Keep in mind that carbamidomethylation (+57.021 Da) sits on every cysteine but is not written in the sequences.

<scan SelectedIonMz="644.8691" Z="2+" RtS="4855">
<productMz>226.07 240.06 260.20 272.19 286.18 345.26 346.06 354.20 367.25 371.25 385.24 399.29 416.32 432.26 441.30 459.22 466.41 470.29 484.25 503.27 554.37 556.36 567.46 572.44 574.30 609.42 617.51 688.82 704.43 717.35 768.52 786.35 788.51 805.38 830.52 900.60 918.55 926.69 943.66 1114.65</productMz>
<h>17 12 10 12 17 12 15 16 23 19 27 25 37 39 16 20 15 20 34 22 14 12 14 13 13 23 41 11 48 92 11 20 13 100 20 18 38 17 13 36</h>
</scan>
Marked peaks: 345.26 (y3 +AVR) | 432.26 (y4 +S) | 503.27 (y5 +A) | 617.51 (y6 +N) | 704.43 (y7 +S) | 805.38 (y8 +T) | 918.55 (y9 +L) | 371.25 (b4) | 484.25 (b5 +L) | 786.35 (b8 +TSN) | 1114.65 (b12) | 240.06 (b3-H2O) | 354.20 (b4-NH3) | 466.41 (b5-H2O) | 567.46 (b6-H2O) | 768.52 (b8-H2O)
ID: VSALLTSNASAVR
Confidence: 0.99
Calculated mass: 1287.7147 Da
Mass error: +7.0 ppm
Matched intensity: 49%
Cleavages seen: 8 of 12
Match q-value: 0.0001
Residues the ladder does not order: V1-L4, A11-V12

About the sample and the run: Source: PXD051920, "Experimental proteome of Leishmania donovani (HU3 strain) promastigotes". Organism of origin: Leishmania donovani. Deep proteome profiling of Leishmania donovani HU3 promastigotes used for proteogenomic re-annotation of the genome, including new protein-coding genes, N-terminal extensions and post-translational modifications. A single cultured sample was digested by different procedures (S-Trap or in-gel, trypsin or chymotrypsin) and analysed by LC-MS/MS; there are no experimental groups. Proteins were cut into peptides with trypsin. Spectra from LTQ Orbitrap Velos. MS2 resolution: low (0.5 m/z tolerance).